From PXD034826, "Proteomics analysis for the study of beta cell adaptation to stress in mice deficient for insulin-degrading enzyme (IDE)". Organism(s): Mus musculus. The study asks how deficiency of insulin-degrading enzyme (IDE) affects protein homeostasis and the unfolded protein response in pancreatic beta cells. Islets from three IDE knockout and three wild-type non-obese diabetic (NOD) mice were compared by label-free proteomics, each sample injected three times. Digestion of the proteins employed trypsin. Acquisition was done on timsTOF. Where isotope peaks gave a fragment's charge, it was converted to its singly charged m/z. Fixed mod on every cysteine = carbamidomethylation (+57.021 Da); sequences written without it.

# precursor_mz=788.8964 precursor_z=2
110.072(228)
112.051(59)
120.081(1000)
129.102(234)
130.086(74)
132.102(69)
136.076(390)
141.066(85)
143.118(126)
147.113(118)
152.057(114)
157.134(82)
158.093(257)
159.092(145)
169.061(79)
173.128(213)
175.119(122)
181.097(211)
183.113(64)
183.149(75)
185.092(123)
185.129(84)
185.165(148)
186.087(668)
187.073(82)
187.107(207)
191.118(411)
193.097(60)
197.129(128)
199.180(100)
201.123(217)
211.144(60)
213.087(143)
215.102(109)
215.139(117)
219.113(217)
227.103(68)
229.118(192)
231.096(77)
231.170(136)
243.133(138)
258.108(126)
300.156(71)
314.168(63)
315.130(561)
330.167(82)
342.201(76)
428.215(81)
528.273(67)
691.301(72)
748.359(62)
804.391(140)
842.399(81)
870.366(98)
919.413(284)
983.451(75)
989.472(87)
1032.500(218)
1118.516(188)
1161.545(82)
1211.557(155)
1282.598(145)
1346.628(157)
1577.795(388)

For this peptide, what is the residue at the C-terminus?
It is leucine or isoleucine (L/I).

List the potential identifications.
NAEIGNKDFELDVL - 99%

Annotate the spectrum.
120.081 imm(F); 132.102 y1; 158.093 a2; 169.061 b2-NH3; 186.087 b2; 231.170 y2; 300.156 EIG internal; 314.168 AEI internal; 315.130 b3; 428.215 b4; 842.399 b8; 989.472 b9; 1118.516 b10; 1346.628 b12

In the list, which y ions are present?
y1 and y2.

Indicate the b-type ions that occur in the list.
b2, b3, b4, b8, b9, b10 and b12.